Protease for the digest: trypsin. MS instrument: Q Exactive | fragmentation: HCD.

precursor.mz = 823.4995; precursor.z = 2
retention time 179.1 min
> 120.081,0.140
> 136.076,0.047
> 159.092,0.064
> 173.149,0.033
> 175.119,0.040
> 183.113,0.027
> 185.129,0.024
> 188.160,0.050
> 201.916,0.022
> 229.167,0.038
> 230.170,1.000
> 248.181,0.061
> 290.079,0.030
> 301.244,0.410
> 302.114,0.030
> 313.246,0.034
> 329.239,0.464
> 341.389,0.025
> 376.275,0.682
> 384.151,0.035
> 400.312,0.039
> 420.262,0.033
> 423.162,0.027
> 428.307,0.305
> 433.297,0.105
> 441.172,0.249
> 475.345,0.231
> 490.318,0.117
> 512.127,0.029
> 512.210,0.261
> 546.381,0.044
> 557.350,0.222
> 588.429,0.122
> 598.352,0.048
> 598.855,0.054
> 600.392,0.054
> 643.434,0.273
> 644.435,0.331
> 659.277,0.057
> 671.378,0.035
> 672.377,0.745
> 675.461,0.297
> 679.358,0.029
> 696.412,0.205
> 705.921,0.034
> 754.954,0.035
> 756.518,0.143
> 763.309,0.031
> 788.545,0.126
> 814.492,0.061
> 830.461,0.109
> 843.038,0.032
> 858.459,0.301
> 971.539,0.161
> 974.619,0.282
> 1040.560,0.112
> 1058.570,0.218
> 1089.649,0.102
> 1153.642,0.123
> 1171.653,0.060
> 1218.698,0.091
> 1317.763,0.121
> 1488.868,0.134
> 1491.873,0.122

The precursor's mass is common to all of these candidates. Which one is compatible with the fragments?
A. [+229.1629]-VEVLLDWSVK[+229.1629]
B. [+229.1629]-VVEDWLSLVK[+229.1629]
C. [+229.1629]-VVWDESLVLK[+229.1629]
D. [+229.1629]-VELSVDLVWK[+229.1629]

Candidate B. Series b and y, matched ions: 7 for A, 17 for B, 9 for C and 3 for D.

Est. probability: 99%
Annotated peaks:
imm W	159.09
tag ion	230.17
a1	301.24
int. DW	302.11
b1	329.24
y1	376.28
a2	400.31
b2	428.31
y2	475.35
b3	557.35
y3	588.43
b4	672.38
y4	675.46
y5	788.55
parent-H2O(2+)	814.49
a5	830.46
b5	858.46
b6	971.54
y6	974.62
b7-H2O	1040.56
b7	1058.57
y7	1089.65
b8-H2O	1153.64
b8	1171.65
y8	1218.70
y9	1317.76